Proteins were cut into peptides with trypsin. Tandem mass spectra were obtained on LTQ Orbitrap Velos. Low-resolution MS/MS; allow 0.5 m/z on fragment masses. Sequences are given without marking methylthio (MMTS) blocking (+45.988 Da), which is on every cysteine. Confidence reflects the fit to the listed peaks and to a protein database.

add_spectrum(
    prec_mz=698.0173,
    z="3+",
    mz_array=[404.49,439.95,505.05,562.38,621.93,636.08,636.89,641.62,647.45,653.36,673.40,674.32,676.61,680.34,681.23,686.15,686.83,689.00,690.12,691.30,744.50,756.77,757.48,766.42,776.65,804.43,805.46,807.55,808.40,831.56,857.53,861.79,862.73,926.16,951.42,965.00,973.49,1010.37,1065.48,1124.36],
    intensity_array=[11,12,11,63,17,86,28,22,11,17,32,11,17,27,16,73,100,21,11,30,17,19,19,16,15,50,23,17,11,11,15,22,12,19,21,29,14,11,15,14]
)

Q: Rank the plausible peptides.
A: QLEGIHFAMNFLETWQK, 99%

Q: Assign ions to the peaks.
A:
b11-18^2	636.08
y4	562.38
y6	804.43
y5	691.30
y6 isotope	805.46
y14^2	861.79
y7	951.42
y15^2	926.16
b14-18^2 or b7-18	807.55
y8	1065.48
y12^2	776.65
b16^2 or y16-18^2	973.49
b8-18^2	439.95

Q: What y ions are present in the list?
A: y4, y5, y6, y7, y8, y12, y14 and y15.